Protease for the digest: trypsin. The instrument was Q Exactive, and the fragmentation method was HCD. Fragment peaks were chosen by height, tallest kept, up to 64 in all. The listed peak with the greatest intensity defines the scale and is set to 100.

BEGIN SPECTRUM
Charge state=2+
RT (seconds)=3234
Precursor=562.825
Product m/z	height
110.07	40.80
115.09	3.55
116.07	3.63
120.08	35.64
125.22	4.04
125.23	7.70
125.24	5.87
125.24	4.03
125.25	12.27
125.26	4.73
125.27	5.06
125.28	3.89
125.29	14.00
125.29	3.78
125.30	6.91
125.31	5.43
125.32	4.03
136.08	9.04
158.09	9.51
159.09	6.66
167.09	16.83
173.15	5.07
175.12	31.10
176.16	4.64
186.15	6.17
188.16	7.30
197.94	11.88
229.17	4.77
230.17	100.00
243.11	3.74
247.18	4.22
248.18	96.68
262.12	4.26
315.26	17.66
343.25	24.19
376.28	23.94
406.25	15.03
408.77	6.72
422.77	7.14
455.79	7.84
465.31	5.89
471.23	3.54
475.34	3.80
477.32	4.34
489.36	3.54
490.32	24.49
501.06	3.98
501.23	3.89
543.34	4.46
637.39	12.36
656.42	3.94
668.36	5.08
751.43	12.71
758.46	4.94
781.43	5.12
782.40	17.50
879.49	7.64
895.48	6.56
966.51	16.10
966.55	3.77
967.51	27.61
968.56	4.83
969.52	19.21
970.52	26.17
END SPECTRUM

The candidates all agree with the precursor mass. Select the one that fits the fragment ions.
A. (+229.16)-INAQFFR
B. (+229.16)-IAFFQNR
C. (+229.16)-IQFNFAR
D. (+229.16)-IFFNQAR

Best fit: D
Ion matches (b and y): 4 for A, 3 for B, 4 for C and 7 for D.

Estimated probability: 0.98
Identified fragments:
ion	m/z
intact tag	230.17
immonium F	120.08
y1	175.12
b2	490.32
b1	343.25
a1	315.26
y6	782.40
b4	751.43
b3	637.39
y1-NH3	158.09
b5	879.49
y4-NH3	471.23